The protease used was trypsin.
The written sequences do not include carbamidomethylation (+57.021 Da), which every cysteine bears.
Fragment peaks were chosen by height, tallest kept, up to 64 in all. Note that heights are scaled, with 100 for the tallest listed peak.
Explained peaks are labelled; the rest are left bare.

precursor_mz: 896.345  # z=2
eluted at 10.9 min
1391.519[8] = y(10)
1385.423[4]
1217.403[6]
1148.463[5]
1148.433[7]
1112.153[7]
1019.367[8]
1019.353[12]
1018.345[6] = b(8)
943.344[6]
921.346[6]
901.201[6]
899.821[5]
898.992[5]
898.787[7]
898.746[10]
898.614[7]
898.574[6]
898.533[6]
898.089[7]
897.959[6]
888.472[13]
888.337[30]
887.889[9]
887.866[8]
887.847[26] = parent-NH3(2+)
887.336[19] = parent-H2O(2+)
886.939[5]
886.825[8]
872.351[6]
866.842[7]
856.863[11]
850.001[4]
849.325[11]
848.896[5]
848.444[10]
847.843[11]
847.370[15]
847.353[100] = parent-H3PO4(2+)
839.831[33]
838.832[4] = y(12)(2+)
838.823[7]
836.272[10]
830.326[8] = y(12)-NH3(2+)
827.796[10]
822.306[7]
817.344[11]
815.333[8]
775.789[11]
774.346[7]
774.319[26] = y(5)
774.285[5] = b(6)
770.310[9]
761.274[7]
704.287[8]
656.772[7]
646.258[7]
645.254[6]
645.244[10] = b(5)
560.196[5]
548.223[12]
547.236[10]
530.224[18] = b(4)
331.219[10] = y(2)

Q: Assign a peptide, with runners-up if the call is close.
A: DREEDEEDAY[Phospho]ERR - confident, 99%

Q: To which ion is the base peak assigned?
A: That peak, m/z 847.353, is parent-H3PO4(2+): the whole peptide after loss of phosphoric acid.

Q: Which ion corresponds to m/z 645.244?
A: At m/z 645.244: b(5), corresponding to the first 5 residues (DREED), charge 1+.

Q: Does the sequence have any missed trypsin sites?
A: Missed after R2 and R12; count 2.

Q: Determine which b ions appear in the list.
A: b4, b5, b6 and b8.